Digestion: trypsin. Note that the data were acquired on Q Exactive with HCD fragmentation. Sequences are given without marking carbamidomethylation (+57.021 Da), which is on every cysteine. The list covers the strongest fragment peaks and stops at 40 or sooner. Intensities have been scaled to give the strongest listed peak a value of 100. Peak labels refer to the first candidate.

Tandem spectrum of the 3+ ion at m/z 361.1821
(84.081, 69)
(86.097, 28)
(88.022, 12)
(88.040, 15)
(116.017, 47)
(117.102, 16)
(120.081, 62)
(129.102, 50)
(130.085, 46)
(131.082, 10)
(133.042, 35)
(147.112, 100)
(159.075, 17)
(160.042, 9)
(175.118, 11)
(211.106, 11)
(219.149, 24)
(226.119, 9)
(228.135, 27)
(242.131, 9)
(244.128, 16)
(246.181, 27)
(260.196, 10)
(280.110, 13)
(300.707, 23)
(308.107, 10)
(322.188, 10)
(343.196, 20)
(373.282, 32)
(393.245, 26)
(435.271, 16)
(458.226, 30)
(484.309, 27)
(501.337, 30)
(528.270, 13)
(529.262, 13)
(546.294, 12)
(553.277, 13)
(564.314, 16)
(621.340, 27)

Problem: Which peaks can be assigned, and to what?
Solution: 147.112: y(1) | 246.181: y(2) | 393.245: y(3) | 553.277: y(4) | 244.128: b(2) | 343.196: b(3) | 458.226: b(4) | 529.262: b(5) | 129.102: y(1)-H2O | 130.085: y(1)-NH3 | 226.119: b(2)-H2O | 84.081: imm K-NH3 | 88.040: imm D | 120.081: imm F | 133.042: imm C(cam)

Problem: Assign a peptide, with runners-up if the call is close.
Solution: KDVDACFVK
Reliability: high